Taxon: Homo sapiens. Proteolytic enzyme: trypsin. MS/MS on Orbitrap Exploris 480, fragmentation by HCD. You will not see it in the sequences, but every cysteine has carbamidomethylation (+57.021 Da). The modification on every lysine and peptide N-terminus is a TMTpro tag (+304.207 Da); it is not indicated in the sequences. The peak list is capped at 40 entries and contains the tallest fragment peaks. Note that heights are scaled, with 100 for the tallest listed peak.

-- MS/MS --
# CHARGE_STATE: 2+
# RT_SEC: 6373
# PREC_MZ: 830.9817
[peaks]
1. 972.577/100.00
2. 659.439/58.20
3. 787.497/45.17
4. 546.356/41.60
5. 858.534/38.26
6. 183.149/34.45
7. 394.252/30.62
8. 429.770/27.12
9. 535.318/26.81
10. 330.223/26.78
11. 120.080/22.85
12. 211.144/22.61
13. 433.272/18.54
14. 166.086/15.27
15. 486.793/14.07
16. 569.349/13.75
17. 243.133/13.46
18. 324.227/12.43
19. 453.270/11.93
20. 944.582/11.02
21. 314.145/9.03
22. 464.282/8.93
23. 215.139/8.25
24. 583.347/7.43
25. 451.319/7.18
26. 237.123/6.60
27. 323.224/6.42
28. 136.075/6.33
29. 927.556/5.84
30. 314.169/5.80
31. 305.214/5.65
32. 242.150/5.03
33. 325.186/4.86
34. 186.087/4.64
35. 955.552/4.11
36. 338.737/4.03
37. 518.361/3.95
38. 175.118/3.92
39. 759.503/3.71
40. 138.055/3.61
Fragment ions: y1 +F at 166.086; y2 +A at 237.123; b1 +Q at 433.272; b2 +L at 546.356; b3 +L at 659.439; b4 +Q at 787.497; b5 +A at 858.534; b6 +N at 972.577; b6-NH3 at 955.552; a2 at 518.361; a4 at 759.503; a6 at 944.582; internal PI-CO at 183.149; internal AN at 186.087; internal PI at 211.144; internal LE-CO at 215.139; internal LQ at 242.150; internal LE at 243.133; internal QAN at 314.145; internal LEA at 314.169; internal PIL at 324.227; internal NPI at 325.186; internal PILE at 453.270; imm(F) at 120.080; cleaved tag at 305.214
Match: QLLQANPILEAF (very strong, 99%)
PTMs: only the fixed ones | Elemental formula: C71[13C]7H126N16[15N]2O21 | Mass error: -1.9 ppm | Share of listed intensity explained: 72% | Backbone bonds with an ion: 8 of 11 | Precursor neutral mass: 1659.949 Da | Residues the ladder does not order: P7-E10